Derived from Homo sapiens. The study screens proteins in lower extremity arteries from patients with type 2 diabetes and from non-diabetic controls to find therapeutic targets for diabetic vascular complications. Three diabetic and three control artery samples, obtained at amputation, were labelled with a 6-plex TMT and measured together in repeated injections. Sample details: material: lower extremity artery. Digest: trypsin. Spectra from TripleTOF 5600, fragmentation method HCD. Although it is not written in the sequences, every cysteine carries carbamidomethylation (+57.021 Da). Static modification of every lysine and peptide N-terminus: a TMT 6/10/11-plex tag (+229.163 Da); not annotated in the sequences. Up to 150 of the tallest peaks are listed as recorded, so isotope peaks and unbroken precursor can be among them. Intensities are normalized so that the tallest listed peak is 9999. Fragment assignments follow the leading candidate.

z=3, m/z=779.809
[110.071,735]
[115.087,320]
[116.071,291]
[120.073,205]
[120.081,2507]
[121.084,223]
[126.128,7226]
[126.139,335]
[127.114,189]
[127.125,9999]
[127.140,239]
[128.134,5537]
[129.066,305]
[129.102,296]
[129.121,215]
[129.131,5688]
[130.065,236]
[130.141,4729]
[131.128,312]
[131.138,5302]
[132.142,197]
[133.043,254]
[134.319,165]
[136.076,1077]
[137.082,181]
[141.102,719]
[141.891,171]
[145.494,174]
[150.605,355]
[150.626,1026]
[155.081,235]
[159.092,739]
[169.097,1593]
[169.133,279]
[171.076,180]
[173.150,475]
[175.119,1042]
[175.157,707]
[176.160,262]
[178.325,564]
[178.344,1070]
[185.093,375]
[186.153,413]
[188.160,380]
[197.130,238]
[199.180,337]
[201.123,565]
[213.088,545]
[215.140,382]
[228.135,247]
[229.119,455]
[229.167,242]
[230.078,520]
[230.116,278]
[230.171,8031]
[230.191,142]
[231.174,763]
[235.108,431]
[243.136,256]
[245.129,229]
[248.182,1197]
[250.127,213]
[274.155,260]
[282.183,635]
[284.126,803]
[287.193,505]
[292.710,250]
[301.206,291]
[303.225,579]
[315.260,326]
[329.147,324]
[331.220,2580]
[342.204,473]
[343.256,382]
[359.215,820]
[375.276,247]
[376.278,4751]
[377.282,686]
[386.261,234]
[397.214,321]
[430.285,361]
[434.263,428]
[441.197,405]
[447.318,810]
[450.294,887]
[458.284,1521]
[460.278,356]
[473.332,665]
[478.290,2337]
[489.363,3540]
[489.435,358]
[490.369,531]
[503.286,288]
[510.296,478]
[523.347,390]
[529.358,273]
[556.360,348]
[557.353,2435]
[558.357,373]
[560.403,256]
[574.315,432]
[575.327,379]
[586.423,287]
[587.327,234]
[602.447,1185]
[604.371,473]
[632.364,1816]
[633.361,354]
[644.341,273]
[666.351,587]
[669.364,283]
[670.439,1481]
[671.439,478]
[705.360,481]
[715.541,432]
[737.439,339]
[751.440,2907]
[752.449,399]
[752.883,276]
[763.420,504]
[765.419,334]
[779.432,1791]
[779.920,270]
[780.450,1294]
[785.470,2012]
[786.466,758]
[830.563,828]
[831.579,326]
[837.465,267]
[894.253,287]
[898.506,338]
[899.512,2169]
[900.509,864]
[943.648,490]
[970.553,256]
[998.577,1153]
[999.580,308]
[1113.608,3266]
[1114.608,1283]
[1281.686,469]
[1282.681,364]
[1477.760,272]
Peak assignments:
  126.128 tag reporter
  127.125 tag reporter
  128.134 tag reporter
  129.131 tag reporter
  130.141 tag reporter
  131.138 tag reporter
  132.142 tag reporter 13C
  230.171 tag ion
  231.174 tag ion 13C
  282.183 internal PAI
  284.126 internal DPA
  329.147 internal DNV
  331.220 a1
  342.204 internal ILD
  359.215 b1
  376.278 y1
  377.282 y1 13C
  397.214 internal DPAI
  430.285 a2
  458.284 b2
  489.363 y2
  490.369 y2 13C
  510.296 internal PAILD
  529.358 a3
  557.353 b3
  558.357 b3 13C
  602.447 y3
  670.439 b4
  671.439 b4 13C
  715.541 y4
  785.470 b5
  830.563 y5
  899.512 b6
  900.509 b6 13C
  943.648 y6
  998.577 b7
  999.580 b7 13C
  1113.608 b8
  1114.608 b8 13C
  1281.686 b10
  1282.681 b10 13C
Assignment: EVVLDNVDPAILDLIIK - 0.99
Modifications: only the fixed ones | Theoretical neutral mass: 2336.3972 Da | Share of listed intensity explained: 62% | Backbone bonds with an ion: 15 of 16 | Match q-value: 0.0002 | Protein's organism: Homo sapiens | Residues whose order the peaks leave open: P9-A10